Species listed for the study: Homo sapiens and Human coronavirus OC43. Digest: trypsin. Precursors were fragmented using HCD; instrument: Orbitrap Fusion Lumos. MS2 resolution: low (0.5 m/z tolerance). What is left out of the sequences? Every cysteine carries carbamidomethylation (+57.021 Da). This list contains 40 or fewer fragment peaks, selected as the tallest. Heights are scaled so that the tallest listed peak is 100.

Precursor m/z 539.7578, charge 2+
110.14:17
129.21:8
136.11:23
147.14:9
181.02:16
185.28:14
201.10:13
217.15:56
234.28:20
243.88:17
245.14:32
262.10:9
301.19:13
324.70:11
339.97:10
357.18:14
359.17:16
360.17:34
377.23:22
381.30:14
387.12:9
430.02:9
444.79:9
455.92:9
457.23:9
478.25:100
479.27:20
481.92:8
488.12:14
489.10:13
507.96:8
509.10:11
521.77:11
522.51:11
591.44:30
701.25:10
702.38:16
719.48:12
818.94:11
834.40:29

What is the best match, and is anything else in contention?
- DEDQLPFSK: confident, 99%

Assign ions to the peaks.
478.25 -> y(4), 217.15 -> a(2), 360.17 -> b(3), 245.14 -> b(2), 591.44 -> y(5), 834.40 -> y(7), 234.28 -> y(2), 479.27 -> y(4) 13C, 381.30 -> y(3), 488.12 -> b(4), 719.48 -> y(6), 147.14 -> y(1), 129.21 -> y(1)-18

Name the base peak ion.
m/z 478.25: y(4), the last 4 residues (PFSK), charge 1+.

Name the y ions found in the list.
y1, y2, y3, y4, y5, y6 and y7.